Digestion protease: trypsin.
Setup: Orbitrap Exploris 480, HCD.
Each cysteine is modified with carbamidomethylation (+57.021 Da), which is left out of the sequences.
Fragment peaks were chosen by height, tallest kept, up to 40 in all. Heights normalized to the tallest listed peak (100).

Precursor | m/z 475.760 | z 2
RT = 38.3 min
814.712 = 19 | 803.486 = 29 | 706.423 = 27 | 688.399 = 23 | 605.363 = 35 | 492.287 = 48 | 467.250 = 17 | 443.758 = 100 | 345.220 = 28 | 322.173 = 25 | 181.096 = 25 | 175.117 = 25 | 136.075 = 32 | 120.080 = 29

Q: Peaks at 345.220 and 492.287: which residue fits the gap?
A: Observed difference: 147.067. Matching residue: phenylalanine (F). Residue mass: 147.068.

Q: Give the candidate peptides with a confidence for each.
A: M[+15.9949]PTLFGLR (0.99)

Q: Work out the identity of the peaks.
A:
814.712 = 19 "n/a" | 803.486 = 29 "n/a" | 706.423 = 27 "y6" | 688.399 = 23 "n/a" | 605.363 = 35 "n/a" | 492.287 = 48 "y4" | 467.250 = 17 "n/a" | 443.758 = 100 "p-CH4SO++" | 345.220 = 28 "y3" | 322.173 = 25 "n/a" | 181.096 = 25 "b2-CH4SO" | 175.117 = 25 "y1" | 136.075 = 32 "n/a" | 120.080 = 29 "F immonium"

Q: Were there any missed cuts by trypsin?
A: Count: 0.

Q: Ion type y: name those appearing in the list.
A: y1, y3, y4 and y6.

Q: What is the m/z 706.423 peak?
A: At m/z 706.423 the ion is y6, which denotes the last 6 residues (TLFGLR), charge 1+.